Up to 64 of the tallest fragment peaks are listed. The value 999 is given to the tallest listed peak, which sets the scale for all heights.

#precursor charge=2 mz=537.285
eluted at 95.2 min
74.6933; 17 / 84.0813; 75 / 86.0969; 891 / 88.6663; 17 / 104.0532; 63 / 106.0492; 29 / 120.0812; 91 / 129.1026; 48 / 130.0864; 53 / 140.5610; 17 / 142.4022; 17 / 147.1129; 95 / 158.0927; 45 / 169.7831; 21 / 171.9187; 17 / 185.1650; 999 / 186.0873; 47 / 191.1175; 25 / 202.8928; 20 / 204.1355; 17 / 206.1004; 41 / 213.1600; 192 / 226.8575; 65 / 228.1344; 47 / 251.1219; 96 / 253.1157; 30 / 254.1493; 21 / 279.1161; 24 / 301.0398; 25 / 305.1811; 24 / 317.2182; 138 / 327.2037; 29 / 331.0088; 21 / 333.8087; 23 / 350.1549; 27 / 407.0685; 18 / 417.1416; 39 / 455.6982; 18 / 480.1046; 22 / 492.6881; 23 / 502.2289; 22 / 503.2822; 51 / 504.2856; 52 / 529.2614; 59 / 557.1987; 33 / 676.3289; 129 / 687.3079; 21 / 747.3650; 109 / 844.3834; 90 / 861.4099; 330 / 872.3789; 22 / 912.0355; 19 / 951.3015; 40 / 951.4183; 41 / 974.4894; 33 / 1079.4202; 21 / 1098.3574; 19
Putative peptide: VINAFN(-nh3)DGLK
Posterior probability: 0.75
Marked peaks: Imm-K-NH3 = 84.0813, Imm-L/I = 86.0969, Imm-F = 120.0812, y1-H2O = 129.1026, y1-NH3 = 130.0864, y1 = 147.1129, internal NA-CO = 158.0927, a2 = 185.1650, internal NA = 186.0873, b2 = 213.1600, internal IN = 228.1344, y3 = 317.2182, b3 = 327.2037, internal FN(-nh3)DG = 417.1416, y5 = 529.2614, y6 = 676.3289, y7 = 747.3650, y8-NH3 = 844.3834, y8 = 861.4099, y9 = 974.4894

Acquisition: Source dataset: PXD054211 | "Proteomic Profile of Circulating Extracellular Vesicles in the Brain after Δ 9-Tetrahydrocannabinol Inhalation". The biological source of the sample is Rattus norvegicus. The sample: strain: Wistar; material: cerebrospinal fluid extracellular vesicles; extract: size-exclusion EV isolation, RIPA lysis, tryptic digest. Peptides were generated by digestion with trypsin. Tandem mass spectra were obtained on Q Exactive HF-X.